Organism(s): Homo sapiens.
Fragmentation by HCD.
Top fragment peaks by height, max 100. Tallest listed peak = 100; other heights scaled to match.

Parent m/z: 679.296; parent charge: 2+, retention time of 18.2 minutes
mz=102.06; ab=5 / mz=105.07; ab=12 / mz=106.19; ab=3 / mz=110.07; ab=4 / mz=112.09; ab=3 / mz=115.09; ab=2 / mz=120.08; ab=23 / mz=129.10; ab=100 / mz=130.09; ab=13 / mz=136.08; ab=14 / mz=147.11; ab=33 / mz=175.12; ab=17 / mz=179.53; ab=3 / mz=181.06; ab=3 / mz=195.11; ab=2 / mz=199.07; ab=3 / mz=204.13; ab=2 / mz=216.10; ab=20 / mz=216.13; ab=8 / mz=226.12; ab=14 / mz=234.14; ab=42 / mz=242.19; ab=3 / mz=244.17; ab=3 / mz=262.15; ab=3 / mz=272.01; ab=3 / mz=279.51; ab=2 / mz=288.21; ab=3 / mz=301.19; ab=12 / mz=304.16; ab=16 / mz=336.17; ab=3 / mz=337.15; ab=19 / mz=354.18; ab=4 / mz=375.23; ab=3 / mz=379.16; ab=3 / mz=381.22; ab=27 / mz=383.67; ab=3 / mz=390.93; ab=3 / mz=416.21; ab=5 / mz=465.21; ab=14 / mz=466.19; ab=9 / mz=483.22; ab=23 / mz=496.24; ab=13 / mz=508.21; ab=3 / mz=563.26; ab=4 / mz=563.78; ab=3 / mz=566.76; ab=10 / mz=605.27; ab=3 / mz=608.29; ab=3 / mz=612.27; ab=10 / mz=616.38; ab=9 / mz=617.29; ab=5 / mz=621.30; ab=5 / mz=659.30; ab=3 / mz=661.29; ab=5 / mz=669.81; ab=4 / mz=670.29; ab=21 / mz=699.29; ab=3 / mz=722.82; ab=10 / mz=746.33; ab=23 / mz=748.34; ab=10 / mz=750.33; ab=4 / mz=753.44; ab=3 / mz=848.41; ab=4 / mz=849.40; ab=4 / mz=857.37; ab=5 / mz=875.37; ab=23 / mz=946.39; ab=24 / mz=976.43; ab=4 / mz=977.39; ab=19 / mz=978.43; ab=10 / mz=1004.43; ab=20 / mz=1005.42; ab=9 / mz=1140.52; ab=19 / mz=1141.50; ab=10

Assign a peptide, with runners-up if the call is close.
(pyro)-QNKEESYDFSK
Certainty: confident, 99%
Could also be: none found

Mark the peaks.
147.11 is y1; 234.14 is y2; 381.22 is y3; 496.24 is y4; 659.30 is y5; 746.33 is y6; 875.37 is y7; 1004.43 is y8; 566.76 is y9++; 354.18 is b3; 483.22 is b4; 612.27 is b5; 699.29 is b6; 977.39 is b8; 129.10 is y1-H2O; 130.09 is y1-NH3; 216.13 is y2-H2O; 857.37 is y7-H2O; 336.17 is b3-H2O; 337.15 is b3-NH3; 465.21 is b4-H2O; 466.19 is b4-NH3; 670.29 is precursor-H2O++; 102.06 is E immonium; 120.08 is F immonium; 136.08 is Y immonium

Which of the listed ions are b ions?
b3, b4, b5, b6 and b8.

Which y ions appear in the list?
y1, y2, y3, y4, y5, y6, y7, y8 and y9.

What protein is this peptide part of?
Tight junction protein 2 (TJP2, Q9UDY2), residues 1001 to 1011.